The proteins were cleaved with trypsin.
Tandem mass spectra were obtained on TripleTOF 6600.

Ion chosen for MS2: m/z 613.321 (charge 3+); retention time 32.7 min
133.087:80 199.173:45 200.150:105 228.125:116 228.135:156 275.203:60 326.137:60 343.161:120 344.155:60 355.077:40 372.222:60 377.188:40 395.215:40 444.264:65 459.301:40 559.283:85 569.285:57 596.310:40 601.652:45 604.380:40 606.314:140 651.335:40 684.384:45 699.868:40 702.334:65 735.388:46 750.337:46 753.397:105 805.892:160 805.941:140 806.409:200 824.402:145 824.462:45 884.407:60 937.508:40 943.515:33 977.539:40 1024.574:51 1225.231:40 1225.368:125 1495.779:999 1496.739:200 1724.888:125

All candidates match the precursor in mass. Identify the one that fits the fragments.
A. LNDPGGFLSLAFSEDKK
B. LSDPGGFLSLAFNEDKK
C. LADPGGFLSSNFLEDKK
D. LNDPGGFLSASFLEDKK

Choice A, LNDPGGFLSLAFSEDKK.

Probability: 0.90
Explained peaks: b2 (228.135), y2 (275.203), b3-NH3 (326.137), b3 (343.161), y3-H2O (372.222), y6²⁺ (377.188), y5 (606.314), y13²⁺ (699.868), y15²⁺ (805.892), y7-H2O (806.409), y7 (824.402), b9-NH3 (884.407), y8 (937.508), y14 (1495.779)